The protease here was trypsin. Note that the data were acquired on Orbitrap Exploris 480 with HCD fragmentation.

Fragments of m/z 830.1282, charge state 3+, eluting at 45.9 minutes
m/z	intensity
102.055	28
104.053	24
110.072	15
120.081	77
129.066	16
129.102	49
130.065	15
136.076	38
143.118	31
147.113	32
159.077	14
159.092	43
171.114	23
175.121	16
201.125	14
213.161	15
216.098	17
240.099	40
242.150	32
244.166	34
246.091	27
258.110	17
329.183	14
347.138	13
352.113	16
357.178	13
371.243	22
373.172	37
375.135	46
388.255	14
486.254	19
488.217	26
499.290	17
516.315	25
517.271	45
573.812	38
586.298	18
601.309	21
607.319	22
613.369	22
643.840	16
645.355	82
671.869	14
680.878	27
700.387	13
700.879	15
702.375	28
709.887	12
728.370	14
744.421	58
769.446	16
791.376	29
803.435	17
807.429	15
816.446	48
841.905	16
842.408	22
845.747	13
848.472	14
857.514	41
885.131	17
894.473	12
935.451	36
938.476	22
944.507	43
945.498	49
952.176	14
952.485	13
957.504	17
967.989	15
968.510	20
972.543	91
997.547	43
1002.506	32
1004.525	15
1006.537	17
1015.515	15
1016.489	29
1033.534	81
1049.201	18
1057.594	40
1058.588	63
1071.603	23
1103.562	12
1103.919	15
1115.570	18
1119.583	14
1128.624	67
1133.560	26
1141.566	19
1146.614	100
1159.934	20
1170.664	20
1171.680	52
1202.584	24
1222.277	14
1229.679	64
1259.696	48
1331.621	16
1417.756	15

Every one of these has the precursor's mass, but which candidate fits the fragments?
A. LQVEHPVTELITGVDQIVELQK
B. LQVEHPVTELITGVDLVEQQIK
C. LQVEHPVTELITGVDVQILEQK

Answer: B
Matched fragment ions of the b and y series: 19 for A, 21 for B and 18 for C.

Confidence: 0.99
Annotated peaks:
147.113: y_1+
388.255: y_3+
516.315: y_4+
645.355: y_5+
744.421: y_6+
857.514: y_7+
972.543: y_8+
1071.603: y_9+
1128.624: y_10+
1229.679: y_11+
242.150: b_2+
607.319: b_5+
803.435: b_7+
1033.534: b_9+
517.271: b_9++
1146.614: b_10+
573.812: b_10++
1259.696: b_11+
680.878: b_12++
1417.756: b_13+
816.446: b_15++
129.102: y_1-H2O+
499.290: y_4-NH3+
1015.515: b_9-H2O+
700.387: b_13-H2O++
700.879: b_13-NH3++
807.429: b_15-H2O++
357.178: int(QVE)
373.172: int(TGVD)
102.055: E immonium
110.072: H immonium